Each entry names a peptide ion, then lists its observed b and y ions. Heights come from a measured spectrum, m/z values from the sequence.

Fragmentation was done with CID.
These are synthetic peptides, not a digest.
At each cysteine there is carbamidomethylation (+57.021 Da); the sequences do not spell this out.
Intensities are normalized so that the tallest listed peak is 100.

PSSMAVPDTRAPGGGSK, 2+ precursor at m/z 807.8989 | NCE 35
1. [234.145,1] y2
2. [272.124,3] b3
3. [291.166,1] y3
4. [348.188,1] y4
5. [365.204,1] y8^2+
6. [403.165,2] b4
7. [405.209,1] y5
8. [415.728,1] y9^2+
9. [473.241,1] y10^2+
10. [474.202,12] b5
11. [502.262,5] y6
12. [521.753,2] b10^2+
13. [521.767,2] y11^2+
14. [557.271,1] b11^2+
15. [571.302,2] y12^2+
16. [573.270,23] b6
17. [573.299,23] y7
18. [606.820,1] y13^2+
19. [634.309,1] b13^2+
20. [670.323,1] b7
21. [672.340,2] y14^2+
22. [691.330,1] b15^2+
23. [715.856,5] y15^2+
24. [729.400,2] y8
25. [734.846,1] b16^2+
26. [759.372,2] y16^2+
27. [785.350,10] b8
28. [830.448,39] y9
29. [886.398,1] b9
30. [945.475,2] y10
31. [1042.499,100] b10
32. [1042.528,100] y11
33. [1113.536,6] b11
34. [1141.596,12] y12
35. [1210.589,1] b12
36. [1212.633,5] y13
37. [1267.610,1] b13
38. [1324.631,1] b14
39. [1343.674,1] y14
40. [1381.653,1] b15
41. [1430.706,1] y15
42. [1468.685,1] b16
43. [1517.738,1] y16

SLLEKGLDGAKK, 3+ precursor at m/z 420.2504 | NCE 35
1. [138.108,1] y2^2+
2. [147.113,1] y1
3. [201.123,9] b2
4. [202.137,2] y4^2+
5. [259.650,1] y5^2+
6. [275.208,1] y2
7. [286.176,1] b5^2+
8. [314.207,1] b3
9. [316.192,1] y6^2+
10. [344.703,1] y7^2+
11. [346.245,1] y3
12. [371.229,1] b7^2+
13. [403.266,2] y4
14. [408.751,4] y8^2+
15. [428.742,1] b8^2+
16. [443.250,1] b4
17. [473.272,8] y9^2+
18. [518.293,1] y5
19. [529.814,100] y10^2+
20. [556.819,1] b11^2+
21. [571.345,1] b5
22. [586.356,2] y11^2+
23. [628.366,1] b6
24. [631.377,1] y6
25. [688.399,1] y7
26. [741.451,1] b7
27. [816.494,1] y8
28. [856.477,1] b8
29. [913.499,1] b9
30. [945.536,1] y9
31. [984.536,1] b10

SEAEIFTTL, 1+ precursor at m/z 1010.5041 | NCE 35
1. [288.119,2] b3
2. [334.197,1] y3
3. [417.162,12] b4
4. [481.266,14] y4
5. [530.246,28] b5
6. [594.350,17] y5
7. [677.314,52] b6
8. [723.392,5] y6
9. [778.362,65] b7
10. [794.429,12] y7
11. [879.409,100] b8
12. [923.472,1] y8

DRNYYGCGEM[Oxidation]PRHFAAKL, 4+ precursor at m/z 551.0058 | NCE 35
1. [166.121,1] y3^2+
2. [193.593,1] b3^2+
3. [201.639,1] y4^2+
4. [229.471,2] y6^3+
5. [260.197,2] y2
6. [272.135,2] b2
7. [275.124,1] b4^2+
8. [275.173,1] y5^2+
9. [281.505,1] y7^3+
10. [331.234,1] y3
11. [356.656,3] b5^2+
12. [385.167,8] b6^2+
13. [386.178,15] b3
14. [402.271,3] y4
15. [421.753,1] y7^2+
16. [470.280,11] y8^2+
17. [493.693,7] b8^2+
18. [549.242,2] b4
19. [549.340,2] y5
20. [551.561,1] b13^3+
21. [551.594,1] y14^3+
22. [558.214,1] b9^2+
23. [600.584,4] b14^3+
24. [608.319,7] y10^2+
25. [631.732,2] b10^2+
26. [636.830,62] y11^2+
27. [643.963,2] y16^3+
28. [647.942,4] b16^3+
29. [680.258,11] b11^2+
30. [686.398,3] y6
31. [690.641,10] b17^3+
32. [695.996,12] y17^3+
33. [712.305,27] b5
34. [716.845,68] y12^2+
35. [745.356,100] y13^2+
36. [758.309,2] b12^2+
37. [769.326,44] b6
38. [826.838,15] b13^2+
39. [826.887,15] y14^2+
40. [842.500,1] y7
41. [900.372,1] b14^2+
42. [908.419,1] y15^2+
43. [929.357,2] b7
44. [935.891,1] b15^2+
45. [939.552,1] y8
46. [965.440,1] y16^2+
47. [971.410,2] b16^2+
48. [986.378,1] b8
49. [1035.457,1] b17^2+
50. [1043.491,1] y17^2+
51. [1086.588,1] y9
52. [1115.421,1] b9
53. [1262.457,1] b10
54. [1272.652,1] y11

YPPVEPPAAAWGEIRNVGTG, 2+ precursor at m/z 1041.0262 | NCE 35
1. [333.177,1] y4
2. [358.176,1] b3
3. [447.220,1] y5
4. [457.245,4] b4
5. [580.296,1] y11^2+
6. [586.287,32] b5
7. [603.321,5] y6
8. [615.815,1] y12^2+
9. [651.333,1] y13^2+
10. [716.405,6] y7
11. [748.386,31] y15^2+
12. [780.393,2] b7
13. [812.908,2] y16^2+
14. [845.448,2] y8
15. [851.430,4] b8
16. [862.442,1] y17^2+
17. [874.941,1] b16^2+
18. [902.469,12] y9
19. [910.968,16] y18^2+
20. [922.467,5] b9
21. [924.476,15] b17^2+
22. [952.986,4] b18^2+
23. [959.495,44] y19^2+
24. [993.504,5] b10
25. [1003.510,14] b19^2+
26. [1088.548,8] y10
27. [1159.585,6] y11
28. [1179.583,4] b11
29. [1230.623,6] y12
30. [1236.605,1] b12
31. [1301.660,2] y13
32. [1365.647,3] b13
33. [1398.712,5] y14
34. [1478.731,5] b14
35. [1495.765,100] y15
36. [1624.808,10] y16
37. [1634.833,1] b15
38. [1723.876,1] y17
39. [1820.929,14] y18

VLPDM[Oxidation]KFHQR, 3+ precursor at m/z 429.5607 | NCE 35
1. [152.092,1] y2^2+
2. [175.119,1] y1
3. [213.160,15] b2
4. [220.622,1] y3^2+
5. [294.156,1] y4^2+
6. [303.178,1] y2
7. [310.213,1] b3
8. [350.689,1] b6^2+
9. [358.204,1] y5^2+
10. [424.223,1] b7^2+
11. [425.239,1] b4
12. [440.236,1] y3
13. [489.235,1] y7^2+
14. [537.761,100] y8^2+
15. [572.275,1] b5
16. [587.305,1] y4
17. [594.303,2] y9^2+
18. [715.400,1] y5
19. [862.435,1] y6